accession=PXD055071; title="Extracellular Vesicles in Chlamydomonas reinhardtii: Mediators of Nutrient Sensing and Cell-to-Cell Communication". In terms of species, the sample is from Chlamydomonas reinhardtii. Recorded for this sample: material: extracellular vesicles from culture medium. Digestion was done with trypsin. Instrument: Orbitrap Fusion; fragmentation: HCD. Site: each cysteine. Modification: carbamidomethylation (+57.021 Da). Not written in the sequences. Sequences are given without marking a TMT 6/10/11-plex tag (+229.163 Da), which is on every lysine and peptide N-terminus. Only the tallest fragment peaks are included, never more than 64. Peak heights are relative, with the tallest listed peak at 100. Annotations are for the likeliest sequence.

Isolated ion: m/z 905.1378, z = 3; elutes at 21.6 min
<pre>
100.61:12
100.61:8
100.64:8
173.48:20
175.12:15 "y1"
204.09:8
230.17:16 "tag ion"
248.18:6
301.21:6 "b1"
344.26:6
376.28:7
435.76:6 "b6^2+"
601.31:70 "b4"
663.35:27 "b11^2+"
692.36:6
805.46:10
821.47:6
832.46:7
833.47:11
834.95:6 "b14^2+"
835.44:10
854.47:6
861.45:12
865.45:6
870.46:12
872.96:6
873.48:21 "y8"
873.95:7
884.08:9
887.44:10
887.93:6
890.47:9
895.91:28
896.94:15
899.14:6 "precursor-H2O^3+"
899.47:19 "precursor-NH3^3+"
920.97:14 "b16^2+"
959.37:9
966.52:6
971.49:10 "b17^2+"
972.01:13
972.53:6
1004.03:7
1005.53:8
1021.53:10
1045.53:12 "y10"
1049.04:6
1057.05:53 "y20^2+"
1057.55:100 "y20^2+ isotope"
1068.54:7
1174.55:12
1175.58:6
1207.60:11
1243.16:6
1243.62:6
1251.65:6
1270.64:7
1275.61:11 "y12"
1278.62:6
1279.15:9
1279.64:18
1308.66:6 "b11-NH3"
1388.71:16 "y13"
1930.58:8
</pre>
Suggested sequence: AGQDIRPVGSDITEGDTVLQAGER, 0.90
Modified residues: only the fixed ones; Formula: C110[13C]4H190N33[15N]O42; Calculated monoisotopic mass: 2712.3881 Da; Precursor mass error: +1.3 ppm; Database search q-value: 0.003; Precursor neutral mass: 2712.392 Da